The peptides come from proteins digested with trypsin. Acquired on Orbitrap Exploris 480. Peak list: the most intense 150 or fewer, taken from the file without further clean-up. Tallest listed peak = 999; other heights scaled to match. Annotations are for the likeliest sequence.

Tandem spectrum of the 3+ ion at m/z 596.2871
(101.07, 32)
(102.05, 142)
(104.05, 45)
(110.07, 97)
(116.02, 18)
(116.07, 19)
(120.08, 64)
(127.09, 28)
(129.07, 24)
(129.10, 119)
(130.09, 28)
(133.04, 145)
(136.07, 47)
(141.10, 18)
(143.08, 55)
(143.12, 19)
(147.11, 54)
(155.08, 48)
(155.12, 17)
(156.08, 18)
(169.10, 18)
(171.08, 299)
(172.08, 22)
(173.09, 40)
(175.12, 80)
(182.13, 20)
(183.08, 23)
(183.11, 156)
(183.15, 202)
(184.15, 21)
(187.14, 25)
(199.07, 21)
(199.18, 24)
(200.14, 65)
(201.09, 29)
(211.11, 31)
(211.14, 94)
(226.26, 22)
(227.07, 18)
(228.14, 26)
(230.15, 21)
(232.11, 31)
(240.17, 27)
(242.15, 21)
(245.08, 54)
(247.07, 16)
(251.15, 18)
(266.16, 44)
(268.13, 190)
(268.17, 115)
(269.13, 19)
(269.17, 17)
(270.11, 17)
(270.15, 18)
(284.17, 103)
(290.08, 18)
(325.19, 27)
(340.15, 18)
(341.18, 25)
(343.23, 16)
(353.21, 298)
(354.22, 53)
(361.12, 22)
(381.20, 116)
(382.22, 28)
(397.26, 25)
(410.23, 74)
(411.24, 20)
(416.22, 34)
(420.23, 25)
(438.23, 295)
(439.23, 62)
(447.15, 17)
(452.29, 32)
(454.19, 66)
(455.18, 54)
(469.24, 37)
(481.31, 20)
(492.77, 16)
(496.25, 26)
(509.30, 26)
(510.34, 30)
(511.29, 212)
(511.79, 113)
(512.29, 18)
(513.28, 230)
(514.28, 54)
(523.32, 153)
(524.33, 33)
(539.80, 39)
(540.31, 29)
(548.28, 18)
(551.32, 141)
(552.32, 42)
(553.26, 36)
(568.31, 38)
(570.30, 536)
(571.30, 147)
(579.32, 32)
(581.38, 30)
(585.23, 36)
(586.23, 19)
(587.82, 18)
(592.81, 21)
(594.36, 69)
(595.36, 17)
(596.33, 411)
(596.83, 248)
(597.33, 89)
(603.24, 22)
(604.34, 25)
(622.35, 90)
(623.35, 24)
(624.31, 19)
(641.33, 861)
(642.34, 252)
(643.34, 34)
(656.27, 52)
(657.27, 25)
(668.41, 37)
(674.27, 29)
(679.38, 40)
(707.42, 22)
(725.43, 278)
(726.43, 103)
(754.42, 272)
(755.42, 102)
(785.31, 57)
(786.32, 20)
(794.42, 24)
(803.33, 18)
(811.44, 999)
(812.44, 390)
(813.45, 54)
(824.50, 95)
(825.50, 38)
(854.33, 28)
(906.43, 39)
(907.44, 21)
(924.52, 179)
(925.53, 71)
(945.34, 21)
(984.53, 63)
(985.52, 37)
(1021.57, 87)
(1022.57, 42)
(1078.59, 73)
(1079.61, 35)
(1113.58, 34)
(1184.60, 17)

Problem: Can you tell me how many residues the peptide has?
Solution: Its length is 16 residues.

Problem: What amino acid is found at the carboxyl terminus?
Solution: Lysine, i.e. K.

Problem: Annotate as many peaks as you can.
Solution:
y1 147.11
y2 284.17
y3 397.26
y4 510.34
y5 581.38
y6 668.41
y7 725.43
y8 824.50
y9 984.53
y9^2 492.77
y10 1113.58
y11 1184.60
y11^2 592.81
b2 228.14
b5 603.24
b6 674.27
b7 803.33
y1-18 129.10
y1-17 130.09
y2-18 266.16
y7-18 707.42
y10-18^2 548.28
b2-17 211.11
b3-17 340.15
b4-18 454.19
b4-17 455.18
b5-18 585.23
b5-17 586.23
b6-18 656.27
b7-18 785.31
b8-18 945.34
a1 101.07
a2 200.14
E immonium 102.05
M immonium 104.05
H immonium 110.07
C(cam) immonium 133.04
y7 iso1 726.43
y8 iso1 825.50
y9 iso1 985.52

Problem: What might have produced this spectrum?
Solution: QVEDMAEC[Carbamidomethyl]VGSALLHK - firm, 99%

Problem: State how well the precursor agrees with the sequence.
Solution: Calculated m/z 596.2869 implies an error of +0.3 ppm.

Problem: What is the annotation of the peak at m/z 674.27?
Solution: At m/z 674.27: b6, corresponding to the first 6 residues (QVEDMA), charge 1+.

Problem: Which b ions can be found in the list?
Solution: b2, b5, b6 and b7.

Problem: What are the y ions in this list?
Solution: y1, y2, y3, y4, y5, y6, y7, y8, y9, y10 and y11.